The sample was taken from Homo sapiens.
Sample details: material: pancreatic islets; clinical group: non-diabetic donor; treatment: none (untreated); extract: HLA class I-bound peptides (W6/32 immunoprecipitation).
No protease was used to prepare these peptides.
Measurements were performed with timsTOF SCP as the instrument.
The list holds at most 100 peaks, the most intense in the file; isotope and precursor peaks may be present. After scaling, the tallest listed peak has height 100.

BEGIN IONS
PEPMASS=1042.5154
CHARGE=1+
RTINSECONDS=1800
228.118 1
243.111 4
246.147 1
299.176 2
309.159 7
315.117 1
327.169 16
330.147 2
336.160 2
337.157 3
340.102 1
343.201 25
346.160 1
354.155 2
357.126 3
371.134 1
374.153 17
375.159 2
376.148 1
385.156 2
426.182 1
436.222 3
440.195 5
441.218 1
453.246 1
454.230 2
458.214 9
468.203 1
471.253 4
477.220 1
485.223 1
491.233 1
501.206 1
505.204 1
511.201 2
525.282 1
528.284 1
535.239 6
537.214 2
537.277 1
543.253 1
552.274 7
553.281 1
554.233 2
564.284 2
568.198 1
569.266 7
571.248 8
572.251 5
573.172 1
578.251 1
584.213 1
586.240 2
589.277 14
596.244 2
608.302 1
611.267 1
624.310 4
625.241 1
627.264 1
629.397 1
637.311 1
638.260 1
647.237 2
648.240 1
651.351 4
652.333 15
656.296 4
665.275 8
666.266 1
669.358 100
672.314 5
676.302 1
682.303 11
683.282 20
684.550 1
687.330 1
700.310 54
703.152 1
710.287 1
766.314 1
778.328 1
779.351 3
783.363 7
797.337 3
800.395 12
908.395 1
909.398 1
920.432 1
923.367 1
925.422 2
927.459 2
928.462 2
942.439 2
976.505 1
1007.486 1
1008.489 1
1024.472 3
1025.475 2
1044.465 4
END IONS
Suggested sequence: NQMPTQPQV
Confidence in the match: 99%
Modified residues: none | Mass error: +16.1 ppm | Intensity explained: 71% | Bond coverage: 7 of 8 | Organism: Homo sapiens | Order not fixed by the main ion series: P4-T5
Fragment matches: 246.15: y2; 343.20: y3; 471.25: y4; 669.36: y6; 800.40: y7; 928.46: y8; 243.11: b2; 374.15: b3; 700.31: b6; 797.34: b7; 925.42: b8; 453.25: y4-H2O; 454.23: y4-NH3; 651.35: y6-H2O; 652.33: y6-NH3; 783.36: y7-NH3; 554.23: b5-H2O; 682.30: b6-H2O; 683.28: b6-NH3; 779.35: b7-H2O; 908.40: b8-NH3; 346.16: a3; 672.31: a6; 1024.47: precursor-H2O; 309.16: internal PTQ-H2O; 327.17: internal PTQ; 330.15: internal MPT; 458.21: internal QMPT; 552.27: internal PTQPQ; 375.16: b3 M+1; 553.28: internal PTQPQ M+1; 909.40: b8-NH3 M+1; 1025.48: precursor-H2O M+1